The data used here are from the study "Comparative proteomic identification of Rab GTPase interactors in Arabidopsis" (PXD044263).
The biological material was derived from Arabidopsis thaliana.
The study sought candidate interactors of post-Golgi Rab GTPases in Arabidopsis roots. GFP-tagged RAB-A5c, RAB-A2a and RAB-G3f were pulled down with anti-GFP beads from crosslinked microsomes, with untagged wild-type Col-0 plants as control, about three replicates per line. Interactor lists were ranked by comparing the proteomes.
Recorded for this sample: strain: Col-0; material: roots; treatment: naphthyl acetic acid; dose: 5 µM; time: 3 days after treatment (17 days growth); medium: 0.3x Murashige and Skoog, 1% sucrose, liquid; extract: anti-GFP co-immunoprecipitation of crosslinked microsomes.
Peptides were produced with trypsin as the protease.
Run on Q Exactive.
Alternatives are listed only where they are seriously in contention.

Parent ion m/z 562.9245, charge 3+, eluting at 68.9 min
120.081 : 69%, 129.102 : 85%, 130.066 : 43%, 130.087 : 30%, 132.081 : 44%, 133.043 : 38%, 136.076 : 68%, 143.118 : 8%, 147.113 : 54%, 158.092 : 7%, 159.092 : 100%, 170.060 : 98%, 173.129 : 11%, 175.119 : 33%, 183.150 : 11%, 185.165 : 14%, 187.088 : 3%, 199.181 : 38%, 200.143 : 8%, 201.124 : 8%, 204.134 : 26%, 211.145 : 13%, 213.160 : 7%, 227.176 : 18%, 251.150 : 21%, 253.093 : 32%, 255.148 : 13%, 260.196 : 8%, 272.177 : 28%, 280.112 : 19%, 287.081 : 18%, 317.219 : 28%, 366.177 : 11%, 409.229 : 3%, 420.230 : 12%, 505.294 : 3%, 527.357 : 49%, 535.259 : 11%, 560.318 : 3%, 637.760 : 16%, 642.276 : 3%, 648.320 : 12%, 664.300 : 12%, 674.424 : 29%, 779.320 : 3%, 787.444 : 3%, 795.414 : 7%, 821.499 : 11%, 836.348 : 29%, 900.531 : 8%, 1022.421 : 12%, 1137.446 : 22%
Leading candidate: WILHDWGDEDC[+57.0215]IK
P(correct): 99%
Elemental formula: C76H107N19O23S | Mass error: +0.5 ppm | Bond coverage: 10 of 12 | Neutral mass: 1685.752 Da | Order not fixed by the main ion series: W1-L3
Assignments:
y1-H2O: 129.102
y1-NH3: 130.087
immonium C(cam): 133.043
y1: 147.113
immonium W: 159.092
y2: 260.196
a2: 272.177
internal LHD: 366.177
y3: 420.230
y4: 535.259
y10++: 637.760
y5: 664.300
y6: 779.320
y7: 836.348
y8: 1022.421
y9: 1137.446